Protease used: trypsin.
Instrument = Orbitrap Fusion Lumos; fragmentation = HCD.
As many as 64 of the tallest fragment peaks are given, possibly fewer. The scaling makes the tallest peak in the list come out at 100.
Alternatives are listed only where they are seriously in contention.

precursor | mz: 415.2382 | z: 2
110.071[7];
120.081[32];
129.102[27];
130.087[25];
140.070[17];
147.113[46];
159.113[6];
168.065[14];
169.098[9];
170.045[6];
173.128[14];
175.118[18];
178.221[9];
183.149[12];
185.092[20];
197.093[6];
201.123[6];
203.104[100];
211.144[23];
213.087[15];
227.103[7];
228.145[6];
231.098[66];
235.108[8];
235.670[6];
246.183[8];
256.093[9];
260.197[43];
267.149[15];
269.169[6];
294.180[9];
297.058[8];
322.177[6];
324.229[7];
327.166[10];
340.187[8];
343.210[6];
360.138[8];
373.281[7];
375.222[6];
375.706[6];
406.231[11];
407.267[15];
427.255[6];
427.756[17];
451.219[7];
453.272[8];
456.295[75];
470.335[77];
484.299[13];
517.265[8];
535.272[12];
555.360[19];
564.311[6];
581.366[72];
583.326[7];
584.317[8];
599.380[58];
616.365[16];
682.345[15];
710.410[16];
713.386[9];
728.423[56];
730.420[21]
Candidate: TEEPIIK 0.99
Molecular formula: C37H64N8O13; Calculated monoisotopic mass: 828.4593 Da; Error: +3.1 ppm; Share of listed intensity explained: 58%; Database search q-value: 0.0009; Measured neutral mass: 828.462 Da; Residues the ladder does not order: none
Annotated peaks:
* 147.113 = y1
* 260.197 = y2
* 373.281 = y3
* 470.335 = y4
* 235.670 = y4 2+
* 599.380 = y5
* 728.423 = y6
* 231.098 = b2
* 360.138 = b3
* 129.102 = y1-H2O
* 130.087 = y1-NH3
* 581.366 = y5-H2O
* 710.410 = y6-H2O
* 213.087 = b2-H2O
* 203.104 = a2
* 406.231 = precursor-H2O 2+
* 183.149 = int(PI-CO)
* 211.144 = int(PI)
* 227.103 = int(EP)
* 322.177 = int(EPI-H2O)
* 324.229 = int(PII)
* 340.187 = int(EPI)
* 453.272 = int(EPII)